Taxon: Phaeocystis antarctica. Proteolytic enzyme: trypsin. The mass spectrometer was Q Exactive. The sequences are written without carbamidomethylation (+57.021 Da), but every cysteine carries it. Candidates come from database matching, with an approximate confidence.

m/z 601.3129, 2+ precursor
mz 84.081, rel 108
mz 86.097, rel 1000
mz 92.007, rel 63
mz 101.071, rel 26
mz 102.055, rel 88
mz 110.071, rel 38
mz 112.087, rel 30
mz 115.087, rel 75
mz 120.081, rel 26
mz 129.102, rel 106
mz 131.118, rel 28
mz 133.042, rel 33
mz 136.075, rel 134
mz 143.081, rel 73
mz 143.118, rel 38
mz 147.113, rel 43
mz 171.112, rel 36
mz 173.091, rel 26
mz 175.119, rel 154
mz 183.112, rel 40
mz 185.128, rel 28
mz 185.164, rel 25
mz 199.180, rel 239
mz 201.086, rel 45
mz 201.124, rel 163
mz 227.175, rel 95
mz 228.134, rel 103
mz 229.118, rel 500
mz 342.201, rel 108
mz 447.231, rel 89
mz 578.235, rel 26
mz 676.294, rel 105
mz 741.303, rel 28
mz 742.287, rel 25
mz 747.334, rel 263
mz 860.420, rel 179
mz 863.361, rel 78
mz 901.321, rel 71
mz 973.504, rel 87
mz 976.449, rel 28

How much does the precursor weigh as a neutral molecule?
The value is 1200.611 Da, the product of (m/z − 1.00728) and 2.

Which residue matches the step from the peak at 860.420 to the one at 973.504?
A gap of 113.084 fits leucine or isoleucine (L/I), residue mass 113.084.

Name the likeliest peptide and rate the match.
VEIIANDQGSR
Posterior probability: 0.99

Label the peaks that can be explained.
86.097 → L/I immonium
101.071 → Q immonium
102.055 → E immonium
112.087 → R-NH3 immonium
175.119 → y1
185.128 → IA internal
199.180 → II-CO internal
201.124 → a2
227.175 → II internal
229.118 → b2
342.201 → b3
447.231 → y4
676.294 → y6
747.334 → y7
860.420 → y8
973.504 → y9